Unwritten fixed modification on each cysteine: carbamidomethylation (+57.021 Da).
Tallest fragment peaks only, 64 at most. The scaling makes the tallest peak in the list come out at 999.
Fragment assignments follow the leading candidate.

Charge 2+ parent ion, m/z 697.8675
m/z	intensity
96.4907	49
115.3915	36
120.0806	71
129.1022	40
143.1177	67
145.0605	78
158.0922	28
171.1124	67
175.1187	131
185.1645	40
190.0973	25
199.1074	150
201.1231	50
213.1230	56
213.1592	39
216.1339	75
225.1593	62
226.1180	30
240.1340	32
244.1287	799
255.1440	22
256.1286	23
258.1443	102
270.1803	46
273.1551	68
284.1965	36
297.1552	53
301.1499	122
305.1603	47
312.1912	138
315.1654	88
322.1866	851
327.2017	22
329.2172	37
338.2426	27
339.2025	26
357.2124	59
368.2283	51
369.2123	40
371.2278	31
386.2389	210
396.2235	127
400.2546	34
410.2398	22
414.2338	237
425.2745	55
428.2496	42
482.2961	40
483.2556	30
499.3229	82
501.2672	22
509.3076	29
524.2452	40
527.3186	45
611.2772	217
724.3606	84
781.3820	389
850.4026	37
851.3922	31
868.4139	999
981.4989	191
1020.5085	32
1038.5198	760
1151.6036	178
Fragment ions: y_1 = 175.1187, y_2 = 322.1866, y_4 = 524.2452, y_5 = 611.2772, y_6 = 724.3606, y_7 = 781.3820, y_8 = 868.4139, y_9 = 981.4989, y_10 = 1038.5198, y_11 = 1151.6036, b_2 = 145.0605, b_3 = 244.1287, b_4 = 357.2124, b_5 = 414.2338, b_6 = 527.3186, y_1-NH3 = 158.0922, y_2-NH3 = 305.1603, y_8-H2O = 850.4026, y_8-NH3 = 851.3922, y_10-H2O = 1020.5085, b_3-H2O = 226.1180, b_4-H2O = 339.2025, b_5-H2O = 396.2235, b_6-H2O = 509.3076, a_3 = 216.1339, a_4 = 329.2172, a_5 = 386.2389, a_6 = 499.3229, internal-LG-CO = 143.1177, internal-LG = 171.1124, internal-VL-CO = 185.1645, internal-IS = 201.1231, internal-VL = 213.1592, internal-GIS-H2O = 240.1340, internal-GIS = 258.1443, internal-GVL = 270.1803, internal-LGI = 284.1965, internal-GISG = 315.1654, internal-GVLG = 327.2017, internal-LGIS = 371.2278, immonium F = 120.0806
Top hit: SGVLGISGISSDFR
Chance of being right: 0.70
Also possible: SGVLGLSGISSDFR [0.30]
Mass alone cannot separate the I and L versions.
Measured neutral mass: 1393.720 Da

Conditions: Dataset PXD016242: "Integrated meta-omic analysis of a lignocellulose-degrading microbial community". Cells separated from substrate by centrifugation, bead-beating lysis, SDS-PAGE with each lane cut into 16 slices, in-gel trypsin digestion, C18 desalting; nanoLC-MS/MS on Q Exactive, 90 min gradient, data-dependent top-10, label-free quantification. The sample: organism: SEM1b microbial consortium (Ruminiclostridium thermocellum, Coprothermobacter proteolyticus, Methanothermobacter thermautotrophicus and others); material: cells from culture; medium: spruce cellulose medium; time: 18 h. Cleavage enzyme: trypsin. The measurements used Q Exactive as the mass spectrometer and HCD for fragmentation.